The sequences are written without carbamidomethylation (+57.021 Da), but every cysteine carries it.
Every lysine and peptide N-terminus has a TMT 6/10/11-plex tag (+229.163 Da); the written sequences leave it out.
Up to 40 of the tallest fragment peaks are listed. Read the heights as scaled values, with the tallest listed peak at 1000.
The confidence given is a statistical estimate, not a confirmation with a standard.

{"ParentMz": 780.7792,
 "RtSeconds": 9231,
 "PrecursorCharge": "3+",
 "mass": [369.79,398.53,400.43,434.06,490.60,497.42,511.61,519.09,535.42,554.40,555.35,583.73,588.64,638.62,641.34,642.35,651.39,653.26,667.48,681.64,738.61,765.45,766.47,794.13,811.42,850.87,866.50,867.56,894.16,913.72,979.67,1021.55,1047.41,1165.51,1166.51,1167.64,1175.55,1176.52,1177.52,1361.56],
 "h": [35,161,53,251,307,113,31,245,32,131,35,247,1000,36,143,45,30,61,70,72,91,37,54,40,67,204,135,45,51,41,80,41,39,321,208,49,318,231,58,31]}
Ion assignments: 641.34 y7, 811.42 y9, 1021.55 y11, 511.61 y11 2+, 1175.55 y13, 588.64 y13 2+, 653.26 y14 2+, 681.64 y15 2+, 667.48 b5, 738.61 b6, 398.53 b7 2+, 866.50 b8, 434.06 b8 2+, 979.67 b9, 490.60 b9 2+, 519.09 b10 2+, 1165.51 b11, 583.73 b11 2+, 765.45 b15 2+, 794.13 b16 2+, 850.87 b17 2+, 651.39 b13-H2O 2+, 497.42 y5 or b3, 554.40 y6 or b4, 642.35 y7 iso1, 867.56 b8 iso1, 1166.51 b11 iso1, 1176.52 y13 iso1
Putative IDs:
  GLPGIAGALGEPGPLGISGPPGAR, 99%
Chemical formula: C102[13C]4H175N28[15N]O30 | Calculated monoisotopic mass: 2339.3164 Da | Precursor error: -0.3 ppm | Measured neutral mass: 2339.316 Da | Order taken from the database: G1-I5, P12-G13, P14-L15, S18-R24

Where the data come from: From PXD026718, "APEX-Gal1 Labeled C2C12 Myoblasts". This sample is of Mus musculus origin. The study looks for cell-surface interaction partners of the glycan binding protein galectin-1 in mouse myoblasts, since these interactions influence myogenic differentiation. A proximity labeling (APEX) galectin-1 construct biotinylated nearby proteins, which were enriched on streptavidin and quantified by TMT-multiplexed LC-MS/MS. Recorded for this sample: strain: C2C12; material: myoblast cells; treatment: APEX-galectin-1 proximity labeling; extract: streptavidin enrichment of biotinylated proteins. Digestion of the proteins employed trypsin. Setup: Orbitrap Fusion, CID. Low-resolution MS/MS; allow 0.5 m/z on fragment masses.